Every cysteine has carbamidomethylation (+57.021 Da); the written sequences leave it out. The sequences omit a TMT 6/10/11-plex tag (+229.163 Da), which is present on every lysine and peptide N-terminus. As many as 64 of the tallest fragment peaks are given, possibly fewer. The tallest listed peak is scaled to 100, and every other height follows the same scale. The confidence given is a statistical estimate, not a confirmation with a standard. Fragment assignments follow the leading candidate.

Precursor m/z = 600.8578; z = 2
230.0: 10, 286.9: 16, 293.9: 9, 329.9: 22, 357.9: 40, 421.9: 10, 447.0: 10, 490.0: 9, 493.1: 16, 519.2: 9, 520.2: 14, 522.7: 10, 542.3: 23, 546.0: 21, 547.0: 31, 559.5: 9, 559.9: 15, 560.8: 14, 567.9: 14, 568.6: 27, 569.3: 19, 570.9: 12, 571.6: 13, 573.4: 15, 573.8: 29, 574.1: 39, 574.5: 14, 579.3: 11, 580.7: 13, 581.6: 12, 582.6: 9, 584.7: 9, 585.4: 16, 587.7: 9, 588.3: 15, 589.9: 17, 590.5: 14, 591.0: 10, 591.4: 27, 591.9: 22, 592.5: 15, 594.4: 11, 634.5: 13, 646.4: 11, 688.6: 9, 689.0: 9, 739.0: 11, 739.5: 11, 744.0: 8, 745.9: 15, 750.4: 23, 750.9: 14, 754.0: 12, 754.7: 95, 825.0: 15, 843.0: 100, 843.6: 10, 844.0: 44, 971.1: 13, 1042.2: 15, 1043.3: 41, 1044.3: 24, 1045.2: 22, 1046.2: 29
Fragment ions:
843.0,y7
357.9,b2
591.9,parent-H2O^2
329.9,a2
569.3,b5
286.9,b1
754.0,b7
447.0,y2
Suggested sequence: GAPGGGQAK
Assignment confidence: firm
Modifications: only the fixed ones
Chemical formula: C46[13C]8H91N13[15N]2O15
Monoisotopic mass: 1199.7028 Da
Error: -1.5 ppm
Intensity explained: 20%
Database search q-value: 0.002
Species: Homo sapiens
Observed mass: 1199.701 Da
Cleavage: one end was not made by the enzyme
Order not fixed by the main ion series: P3-G5, G6-Q7, A8-K9

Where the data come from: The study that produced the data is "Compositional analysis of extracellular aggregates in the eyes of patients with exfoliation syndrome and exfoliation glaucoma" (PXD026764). The sample analysed here came from Homo sapiens. The sample: material: lens capsule; fraction: 21% acetonitrile elution step. Enzyme used for proteolysis: trypsin. Precursors were fragmented using CID; instrument: Orbitrap Fusion. Fragment m/z values are accurate only to about 0.5.